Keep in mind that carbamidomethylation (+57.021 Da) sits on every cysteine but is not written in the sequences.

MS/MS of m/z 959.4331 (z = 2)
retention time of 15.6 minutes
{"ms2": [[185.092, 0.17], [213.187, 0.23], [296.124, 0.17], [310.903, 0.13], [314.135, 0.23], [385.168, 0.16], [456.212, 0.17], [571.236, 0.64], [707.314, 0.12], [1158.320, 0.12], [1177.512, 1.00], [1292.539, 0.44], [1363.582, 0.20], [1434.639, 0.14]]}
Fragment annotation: 1177.512 -> y10, 1292.539 -> y11 +D, 1363.582 -> y12 +A, 1434.639 -> y13 +A, 185.092 -> int(PS), 296.124 -> int(PSE-H2O), 314.135 -> int(PSE), 456.212 -> int(PSEAA), 571.236 -> int(PSEAAD)
First choice: VAPSEAADPTDETTEEKQ
Certainty: 60%
Precursor neutral mass: 1916.852 Da

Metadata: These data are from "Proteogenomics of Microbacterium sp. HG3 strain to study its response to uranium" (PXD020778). Biological source: Microbacterium sp. Conditions of this sample: strain: HG3. Digestion enzyme: trypsin. Acquisition was done on Q Exactive HF.